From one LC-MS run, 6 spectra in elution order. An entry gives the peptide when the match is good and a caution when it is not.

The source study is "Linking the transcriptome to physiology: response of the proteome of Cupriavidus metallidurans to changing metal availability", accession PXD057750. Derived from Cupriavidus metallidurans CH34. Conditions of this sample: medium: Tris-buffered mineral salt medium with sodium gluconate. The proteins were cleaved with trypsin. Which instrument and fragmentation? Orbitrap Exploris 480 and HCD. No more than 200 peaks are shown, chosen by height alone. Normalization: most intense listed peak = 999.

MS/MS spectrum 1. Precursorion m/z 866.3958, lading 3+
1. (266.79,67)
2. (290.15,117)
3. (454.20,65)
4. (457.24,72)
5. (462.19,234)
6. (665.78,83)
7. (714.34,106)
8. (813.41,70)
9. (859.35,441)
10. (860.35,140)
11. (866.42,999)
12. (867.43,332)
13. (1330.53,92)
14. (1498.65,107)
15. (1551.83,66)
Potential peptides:
1) VAADGSVNVQSAPAPASSEPQGN[Deamidated]GDDR, probability 0.90
Precursor mass error: +0.7 ppm
Matched intensity: 47%
Species: Cupriavidus metallidurans
Peak assignments: 290.15 y2, 462.19 y4, 665.78 y13++, 714.34 b8, 813.41 b9, 859.35 y8, 860.35 y8 M+1, 1330.53 y13, 1498.65 y15

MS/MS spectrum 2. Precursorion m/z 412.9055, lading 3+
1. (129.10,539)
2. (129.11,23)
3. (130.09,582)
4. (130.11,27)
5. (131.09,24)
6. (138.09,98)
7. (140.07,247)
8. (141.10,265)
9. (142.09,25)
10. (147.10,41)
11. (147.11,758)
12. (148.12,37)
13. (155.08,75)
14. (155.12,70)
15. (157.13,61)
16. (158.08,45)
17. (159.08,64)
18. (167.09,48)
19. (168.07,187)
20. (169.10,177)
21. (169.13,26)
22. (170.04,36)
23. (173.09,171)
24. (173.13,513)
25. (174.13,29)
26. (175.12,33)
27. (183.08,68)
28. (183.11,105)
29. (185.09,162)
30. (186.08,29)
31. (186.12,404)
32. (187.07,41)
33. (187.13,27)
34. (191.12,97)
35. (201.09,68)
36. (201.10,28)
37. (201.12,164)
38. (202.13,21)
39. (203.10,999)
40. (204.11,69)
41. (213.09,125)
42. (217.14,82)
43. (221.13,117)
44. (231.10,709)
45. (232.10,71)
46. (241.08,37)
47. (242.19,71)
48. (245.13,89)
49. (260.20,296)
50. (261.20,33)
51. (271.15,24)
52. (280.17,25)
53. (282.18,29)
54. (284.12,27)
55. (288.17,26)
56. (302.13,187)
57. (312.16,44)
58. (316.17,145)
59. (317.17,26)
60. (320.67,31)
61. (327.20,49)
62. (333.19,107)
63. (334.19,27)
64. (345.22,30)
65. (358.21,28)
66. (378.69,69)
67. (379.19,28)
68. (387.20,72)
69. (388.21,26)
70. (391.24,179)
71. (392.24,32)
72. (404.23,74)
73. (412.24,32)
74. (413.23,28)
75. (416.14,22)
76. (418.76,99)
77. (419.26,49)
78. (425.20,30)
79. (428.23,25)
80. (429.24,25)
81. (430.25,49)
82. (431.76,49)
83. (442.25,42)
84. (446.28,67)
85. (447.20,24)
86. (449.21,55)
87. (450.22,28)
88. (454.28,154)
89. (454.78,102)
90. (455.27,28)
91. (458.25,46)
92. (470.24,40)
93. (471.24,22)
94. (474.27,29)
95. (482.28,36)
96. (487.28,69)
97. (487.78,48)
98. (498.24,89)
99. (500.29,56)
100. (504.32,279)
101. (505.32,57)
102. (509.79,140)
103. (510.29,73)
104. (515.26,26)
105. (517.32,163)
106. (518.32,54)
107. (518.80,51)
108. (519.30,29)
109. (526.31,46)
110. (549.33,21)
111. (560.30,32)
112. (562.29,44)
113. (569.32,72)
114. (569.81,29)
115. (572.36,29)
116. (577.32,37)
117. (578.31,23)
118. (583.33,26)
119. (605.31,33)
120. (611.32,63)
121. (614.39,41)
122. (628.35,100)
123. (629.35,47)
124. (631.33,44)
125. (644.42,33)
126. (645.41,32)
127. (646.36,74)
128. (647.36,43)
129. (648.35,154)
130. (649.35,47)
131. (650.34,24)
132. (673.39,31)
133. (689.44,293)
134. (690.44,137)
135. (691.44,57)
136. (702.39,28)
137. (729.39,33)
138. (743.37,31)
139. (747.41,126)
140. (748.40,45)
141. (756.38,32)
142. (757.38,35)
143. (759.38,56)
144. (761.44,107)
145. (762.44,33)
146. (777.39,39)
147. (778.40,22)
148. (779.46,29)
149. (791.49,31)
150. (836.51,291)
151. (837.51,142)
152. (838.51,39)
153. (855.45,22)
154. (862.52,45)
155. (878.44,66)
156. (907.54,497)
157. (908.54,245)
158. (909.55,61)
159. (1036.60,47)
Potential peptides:
1) VTEAFK[Carbamidomethyl]LMLK, probability 0.90
Precursor mass error: -0.1 ppm
Matched intensity: 44%
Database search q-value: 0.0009
Species: Cupriavidus metallidurans
Peak assignments: 129.10 y1-H2O, 130.09 y1-NH3, 130.11 y1-H2O M+1, 131.09 y1-NH3 M+1, 147.11 y1, 148.12 y1 M+1, 173.13 a2, 174.13 a2 M+1, 183.11 b2-H2O, 201.12 b2, 242.19 y2-H2O, 260.20 y2, 261.20 y2 M+1, 284.12 int TEA-H2O, 302.13 int TEA, 312.16 b3-H2O, 345.22 y5++, 391.24 y3, 392.24 y3 M+1, 404.23 int AFK[Carbamidomethyl], 418.76 y6++, 419.26 y6++ M+1, 430.25 int K[Carbamidomethyl]LM, 446.28 int FK[Carbamidomethyl]L, 454.28 y7++, 454.78 y7++ M+1, 504.32 y4, 505.32 y4 M+1, 509.79 y8-H2O++, 510.29 y8-H2O++ M+1, 517.32 int AFK[Carbamidomethyl]L, 518.32 int AFK[Carbamidomethyl]L M+1, 518.80 y8++, 519.30 y8++ M+1, 569.32 y9++, 569.81 y9++ M+1, 689.44 y5, 836.51 y6, 837.51 y6 M+1, 838.51 y6 M+2, 907.54 y7, 908.54 y7 M+1, 909.55 y7 M+2

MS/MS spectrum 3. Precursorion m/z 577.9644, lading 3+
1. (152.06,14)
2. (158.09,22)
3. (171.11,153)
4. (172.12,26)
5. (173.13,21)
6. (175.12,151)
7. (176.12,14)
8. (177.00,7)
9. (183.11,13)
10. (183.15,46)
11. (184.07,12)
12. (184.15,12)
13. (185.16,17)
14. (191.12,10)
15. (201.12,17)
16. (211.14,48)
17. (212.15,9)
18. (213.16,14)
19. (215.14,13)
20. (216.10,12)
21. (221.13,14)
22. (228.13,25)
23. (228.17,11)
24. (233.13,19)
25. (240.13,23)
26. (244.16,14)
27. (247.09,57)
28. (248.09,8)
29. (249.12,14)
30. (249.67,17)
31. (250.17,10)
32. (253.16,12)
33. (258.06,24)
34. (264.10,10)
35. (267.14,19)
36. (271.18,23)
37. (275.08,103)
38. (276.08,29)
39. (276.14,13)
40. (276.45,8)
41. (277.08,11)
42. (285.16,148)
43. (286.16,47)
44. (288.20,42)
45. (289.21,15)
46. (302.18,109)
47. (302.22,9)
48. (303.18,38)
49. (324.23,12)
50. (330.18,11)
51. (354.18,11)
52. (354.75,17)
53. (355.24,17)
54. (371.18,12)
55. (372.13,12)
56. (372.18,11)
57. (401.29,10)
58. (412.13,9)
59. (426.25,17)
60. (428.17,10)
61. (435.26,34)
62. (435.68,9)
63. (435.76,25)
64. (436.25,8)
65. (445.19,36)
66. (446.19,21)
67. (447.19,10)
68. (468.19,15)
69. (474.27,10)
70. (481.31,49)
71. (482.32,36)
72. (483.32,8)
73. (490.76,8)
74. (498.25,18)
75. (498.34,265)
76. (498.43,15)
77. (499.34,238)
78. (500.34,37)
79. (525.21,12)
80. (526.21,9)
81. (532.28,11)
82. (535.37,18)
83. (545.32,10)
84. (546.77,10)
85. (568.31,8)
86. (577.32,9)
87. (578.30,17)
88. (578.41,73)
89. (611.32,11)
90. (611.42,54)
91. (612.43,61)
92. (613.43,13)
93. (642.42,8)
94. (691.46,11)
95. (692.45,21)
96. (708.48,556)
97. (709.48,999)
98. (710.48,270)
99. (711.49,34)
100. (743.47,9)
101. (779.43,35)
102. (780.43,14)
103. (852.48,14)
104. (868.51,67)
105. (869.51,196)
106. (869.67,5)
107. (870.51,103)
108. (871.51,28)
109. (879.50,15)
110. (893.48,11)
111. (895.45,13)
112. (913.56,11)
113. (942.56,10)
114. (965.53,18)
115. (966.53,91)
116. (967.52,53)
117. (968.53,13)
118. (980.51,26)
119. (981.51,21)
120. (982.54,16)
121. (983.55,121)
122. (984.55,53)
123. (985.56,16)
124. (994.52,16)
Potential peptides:
1) VTFAGFQSNPHAWIR selected as M+1, probability 0.90
Matched intensity: 8%
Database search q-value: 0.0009
Species: Cupriavidus metallidurans
Peak assignments: 158.09 y1-NH3, 173.13 a2, 175.12 y1, 176.12 y1 M+1, 183.11 b2-H2O, 201.12 b2, 271.18 y2-NH3, 288.20 y2, 289.21 y2 M+1, 330.18 b3-H2O, 474.27 y3, 490.76 y8++, 545.32 y4, 779.43 y6, 780.43 y6 M+1, 893.48 y7, 980.51 y8, 981.51 y8 M+1

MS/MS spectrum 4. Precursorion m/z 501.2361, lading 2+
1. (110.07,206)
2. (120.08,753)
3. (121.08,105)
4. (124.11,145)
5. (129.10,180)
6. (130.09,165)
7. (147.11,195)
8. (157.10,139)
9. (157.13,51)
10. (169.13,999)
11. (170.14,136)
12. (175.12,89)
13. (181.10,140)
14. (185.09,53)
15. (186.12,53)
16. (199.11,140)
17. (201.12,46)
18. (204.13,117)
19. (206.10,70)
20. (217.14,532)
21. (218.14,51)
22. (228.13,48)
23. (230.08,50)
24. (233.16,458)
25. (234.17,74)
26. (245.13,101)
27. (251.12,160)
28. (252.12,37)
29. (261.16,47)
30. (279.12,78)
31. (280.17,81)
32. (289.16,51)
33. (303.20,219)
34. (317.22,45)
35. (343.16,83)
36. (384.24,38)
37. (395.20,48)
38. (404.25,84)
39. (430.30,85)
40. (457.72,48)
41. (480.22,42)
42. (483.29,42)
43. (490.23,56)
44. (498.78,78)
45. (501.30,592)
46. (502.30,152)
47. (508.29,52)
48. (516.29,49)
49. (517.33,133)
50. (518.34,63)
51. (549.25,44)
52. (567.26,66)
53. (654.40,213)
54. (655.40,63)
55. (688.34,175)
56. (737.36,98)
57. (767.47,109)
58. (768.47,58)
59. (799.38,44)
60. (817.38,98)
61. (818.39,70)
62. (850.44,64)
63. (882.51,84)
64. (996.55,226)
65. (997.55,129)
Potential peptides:
1) SPEGDVQNR, probability 0.90
Precursor mass error: +0.3 ppm
Matched intensity: 8%
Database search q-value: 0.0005
Species: Cupriavidus metallidurans
Termini: one end was not made by the enzyme
Peak assignments: 157.10 a2, 175.12 y1, 185.09 b2, 289.16 y2, 457.72 y8++, 516.29 y4, 688.34 y6, 799.38 y7-H2O, 817.38 y7

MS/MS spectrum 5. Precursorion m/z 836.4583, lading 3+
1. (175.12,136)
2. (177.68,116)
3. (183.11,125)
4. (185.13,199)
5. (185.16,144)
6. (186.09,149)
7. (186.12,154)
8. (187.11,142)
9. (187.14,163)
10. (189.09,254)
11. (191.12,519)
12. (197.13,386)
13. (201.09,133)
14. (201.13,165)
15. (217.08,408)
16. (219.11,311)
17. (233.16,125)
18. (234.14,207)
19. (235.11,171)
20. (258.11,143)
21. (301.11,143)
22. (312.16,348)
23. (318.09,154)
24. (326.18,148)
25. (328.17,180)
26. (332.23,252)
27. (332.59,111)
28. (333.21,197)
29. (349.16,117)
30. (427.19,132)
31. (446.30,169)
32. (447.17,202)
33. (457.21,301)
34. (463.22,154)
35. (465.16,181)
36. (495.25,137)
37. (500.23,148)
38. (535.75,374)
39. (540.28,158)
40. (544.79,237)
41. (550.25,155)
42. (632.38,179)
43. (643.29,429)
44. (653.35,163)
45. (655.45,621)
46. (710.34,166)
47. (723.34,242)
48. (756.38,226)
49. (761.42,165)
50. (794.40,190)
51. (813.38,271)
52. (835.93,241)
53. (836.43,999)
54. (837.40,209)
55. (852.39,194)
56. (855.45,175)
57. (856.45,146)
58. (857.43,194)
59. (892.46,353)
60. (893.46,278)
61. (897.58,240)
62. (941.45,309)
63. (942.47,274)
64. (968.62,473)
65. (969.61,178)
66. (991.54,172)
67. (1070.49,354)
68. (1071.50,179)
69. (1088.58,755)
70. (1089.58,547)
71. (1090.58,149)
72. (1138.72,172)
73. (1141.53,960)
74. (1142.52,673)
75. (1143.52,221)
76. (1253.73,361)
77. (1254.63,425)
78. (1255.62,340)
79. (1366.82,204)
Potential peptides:
1) SEGNTLDPVDLIDGIALEPLLKK[Carbamidomethyl], probability 0.25
2) SEGNTLDPVDLIDGIALEPLLK[Carbamidomethyl]K, probability 0.15
3) anything else, probability 0.60
Peak assignments (best match): 186.12 y1-H2O, 187.11 y1-NH3, 189.09 a2, 217.08 b2, 301.11 int EGN, 312.16 int DPV, 332.23 y2, 427.19 int DPVD, 653.35 int PVDLID, 655.45 y5, 897.58 y7, 968.62 y8, 969.61 y8 M+1, 1138.72 y10, 1141.53 b11, 1142.52 b11 M+1, 1143.52 b11 M+2, 1253.73 y11, 1254.63 b12, 1366.82 y12

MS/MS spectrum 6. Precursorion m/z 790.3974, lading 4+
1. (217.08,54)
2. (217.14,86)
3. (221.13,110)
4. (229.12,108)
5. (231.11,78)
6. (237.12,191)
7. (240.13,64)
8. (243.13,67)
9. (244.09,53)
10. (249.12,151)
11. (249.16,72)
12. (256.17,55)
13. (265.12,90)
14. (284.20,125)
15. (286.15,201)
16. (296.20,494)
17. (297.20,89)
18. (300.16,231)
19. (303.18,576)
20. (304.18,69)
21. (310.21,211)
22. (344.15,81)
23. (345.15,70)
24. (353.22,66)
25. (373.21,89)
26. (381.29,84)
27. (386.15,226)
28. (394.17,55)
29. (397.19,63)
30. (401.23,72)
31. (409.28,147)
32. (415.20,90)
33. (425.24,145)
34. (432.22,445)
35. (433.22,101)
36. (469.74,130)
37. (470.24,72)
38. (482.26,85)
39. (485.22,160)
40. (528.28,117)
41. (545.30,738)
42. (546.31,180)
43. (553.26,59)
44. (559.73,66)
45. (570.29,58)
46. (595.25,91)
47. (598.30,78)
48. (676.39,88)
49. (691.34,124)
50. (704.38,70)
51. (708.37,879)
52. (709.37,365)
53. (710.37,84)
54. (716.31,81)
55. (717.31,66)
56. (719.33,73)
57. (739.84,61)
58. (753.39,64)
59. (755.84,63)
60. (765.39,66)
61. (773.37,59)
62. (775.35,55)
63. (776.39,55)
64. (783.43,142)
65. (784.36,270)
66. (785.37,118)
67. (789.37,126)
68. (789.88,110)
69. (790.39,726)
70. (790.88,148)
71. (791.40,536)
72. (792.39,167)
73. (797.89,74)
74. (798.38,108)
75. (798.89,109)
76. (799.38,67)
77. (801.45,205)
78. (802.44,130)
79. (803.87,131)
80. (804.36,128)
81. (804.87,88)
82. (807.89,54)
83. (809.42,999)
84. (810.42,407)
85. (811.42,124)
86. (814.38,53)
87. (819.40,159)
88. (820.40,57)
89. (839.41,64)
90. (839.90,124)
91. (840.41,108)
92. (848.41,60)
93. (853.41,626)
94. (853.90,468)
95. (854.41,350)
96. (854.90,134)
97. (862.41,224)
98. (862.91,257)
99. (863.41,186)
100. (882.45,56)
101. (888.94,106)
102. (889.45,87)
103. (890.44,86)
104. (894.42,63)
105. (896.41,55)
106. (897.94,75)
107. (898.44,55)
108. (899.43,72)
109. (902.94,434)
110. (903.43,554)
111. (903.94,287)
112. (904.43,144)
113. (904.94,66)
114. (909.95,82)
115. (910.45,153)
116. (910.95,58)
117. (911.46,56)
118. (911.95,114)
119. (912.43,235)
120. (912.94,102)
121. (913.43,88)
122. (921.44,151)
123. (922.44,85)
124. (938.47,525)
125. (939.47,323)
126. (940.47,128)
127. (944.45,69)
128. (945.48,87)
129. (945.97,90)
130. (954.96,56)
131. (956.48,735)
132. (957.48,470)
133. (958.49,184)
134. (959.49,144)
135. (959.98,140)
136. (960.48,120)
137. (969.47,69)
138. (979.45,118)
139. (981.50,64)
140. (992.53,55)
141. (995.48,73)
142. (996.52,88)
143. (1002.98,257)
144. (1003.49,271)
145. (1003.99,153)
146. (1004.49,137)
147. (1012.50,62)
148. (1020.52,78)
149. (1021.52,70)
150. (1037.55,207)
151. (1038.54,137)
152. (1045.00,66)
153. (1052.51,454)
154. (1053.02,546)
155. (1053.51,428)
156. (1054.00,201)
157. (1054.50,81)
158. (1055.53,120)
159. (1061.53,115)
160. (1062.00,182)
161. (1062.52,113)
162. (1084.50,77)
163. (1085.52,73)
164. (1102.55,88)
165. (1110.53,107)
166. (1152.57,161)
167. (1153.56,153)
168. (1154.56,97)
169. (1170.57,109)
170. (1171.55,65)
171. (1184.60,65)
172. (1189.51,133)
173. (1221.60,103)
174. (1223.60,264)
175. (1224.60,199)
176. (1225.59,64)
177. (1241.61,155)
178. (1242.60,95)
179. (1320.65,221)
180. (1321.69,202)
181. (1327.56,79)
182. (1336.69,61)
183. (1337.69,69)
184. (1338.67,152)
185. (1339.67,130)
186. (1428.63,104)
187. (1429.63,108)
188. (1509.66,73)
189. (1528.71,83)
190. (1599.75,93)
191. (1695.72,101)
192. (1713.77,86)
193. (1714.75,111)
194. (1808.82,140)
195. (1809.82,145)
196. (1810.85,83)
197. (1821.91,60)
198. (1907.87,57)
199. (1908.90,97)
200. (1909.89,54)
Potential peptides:
1) VPVIN[Ammonia-loss]GLTNEYHPC[Carbamidomethyl]QVLADVFTYIEQR, probability 0.35
2) VPVINGLTN[Ammonia-loss]EYHPC[Carbamidomethyl]QVLADVFTYIEQR, probability 0.20
3) VPVINGLTNEYHPC[Carbamidomethyl]Q[Ammonia-loss]VLADVFTYIEQR, probability 0.15
4) anything else, probability 0.30
Peak assignments (best match): 221.13 int FT-CO, 231.11 int FT-H2O, 237.12 int TY-CO, 243.13 int IE, 244.09 int NE, 249.12 int FT, 265.12 int TY, 284.20 int VLA, 286.15 y2-NH3, 296.20 b3, 297.20 b3 M+1, 300.16 int LAD, 303.18 y2, 304.18 y2 M+1, 310.21 int PVI, 381.29 a4, 386.15 int PC[Carbamidomethyl]Q, 409.28 b4, 415.20 y3-NH3, 432.22 y3, 433.22 y3 M+1, 469.74 y7-H2O++, 470.24 y7-H2O++ M+1, 485.22 int PC[Carbamidomethyl]QV, 528.28 y8++, 545.30 y4, 598.30 int PC[Carbamidomethyl]QVL, 691.34 y5-NH3, 708.37 y5, 709.37 y5 M+1, 710.37 y5 M+2, 790.39 p++++, 792.39 y6-NH3, 809.42 y6, 810.42 y6 M+1, 811.42 y6 M+2, 853.41 b15++, 853.90 b15++ M+1, 854.41 b15++ M+2, 854.90 b15++ M+3, 894.42 b16-NH3++, 902.94 b16++, 903.43 b16++ M+1, 903.94 b16++ M+2, 904.43 b16++ M+3, 938.47 y7-H2O, 939.47 y7-H2O M+1, 940.47 y7-H2O M+2, 956.48 y7, 957.48 y7 M+1, 958.49 y7 M+2, 959.49 y7 M+3, 1037.55 y8-H2O, 1052.51 b19++, 1053.02 b19++ M+1, 1152.57 y9-H2O, 1153.56 y9-H2O M+1, 1154.56 y9-H2O M+2, 1170.57 y9, 1223.60 y10-H2O, 1224.60 y10-H2O M+1, 1241.61 y10, 1242.60 y10 M+1, 1320.65 b12, 1336.69 y11-H2O, 1337.69 y11-H2O M+1